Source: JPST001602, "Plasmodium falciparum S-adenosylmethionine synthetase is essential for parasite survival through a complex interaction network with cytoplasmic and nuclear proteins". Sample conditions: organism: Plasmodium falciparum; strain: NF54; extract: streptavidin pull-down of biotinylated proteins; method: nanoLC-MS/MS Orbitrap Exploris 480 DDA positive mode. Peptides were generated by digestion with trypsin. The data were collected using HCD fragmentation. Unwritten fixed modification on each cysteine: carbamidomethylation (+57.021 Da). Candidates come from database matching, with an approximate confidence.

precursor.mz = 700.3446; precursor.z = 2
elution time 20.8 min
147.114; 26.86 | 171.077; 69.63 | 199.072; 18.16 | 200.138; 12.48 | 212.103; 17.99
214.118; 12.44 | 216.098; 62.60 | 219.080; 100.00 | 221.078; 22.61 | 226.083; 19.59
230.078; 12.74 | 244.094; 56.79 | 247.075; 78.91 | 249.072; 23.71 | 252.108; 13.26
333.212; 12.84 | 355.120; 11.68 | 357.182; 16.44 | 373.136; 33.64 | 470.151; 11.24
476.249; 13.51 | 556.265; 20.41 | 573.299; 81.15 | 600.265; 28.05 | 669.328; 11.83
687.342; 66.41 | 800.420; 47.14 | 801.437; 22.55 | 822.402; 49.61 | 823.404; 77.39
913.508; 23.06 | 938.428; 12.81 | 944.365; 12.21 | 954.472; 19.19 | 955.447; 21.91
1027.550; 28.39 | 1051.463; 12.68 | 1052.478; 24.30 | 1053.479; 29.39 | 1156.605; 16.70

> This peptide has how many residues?
12 residues in total.

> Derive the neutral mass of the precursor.
Neutral mass = 2 × (m/z − 1.00728) = 1398.675 Da.

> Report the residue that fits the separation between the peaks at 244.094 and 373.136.
They sit 129.042 apart, and that matches glutamate (E) (residue mass 129.043).

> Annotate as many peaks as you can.
| m/z | ion |
|---|---|
| 147.114 | y1+ |
| 476.249 | y4+ |
| 573.299 | y5+ |
| 687.342 | y6+ |
| 800.420 | y7+ |
| 913.508 | y8+ |
| 1027.550 | y9+ |
| 1156.605 | y10+ |
| 244.094 | b2+ |
| 373.136 | b3+ |
| 600.265 | b5+ |
| 556.265 | y5-NH3+ |
| 669.328 | y6-H2O+ |
| 226.083 | b2-H2O+ |
| 355.120 | b3-H2O+ |
| 470.151 | b4-NH3+ |
| 216.098 | a2+ |
| 212.103 | internal-NP |

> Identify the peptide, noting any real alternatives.
- NEENLINPTNNK: confident, 99%

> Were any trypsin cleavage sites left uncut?
Zero.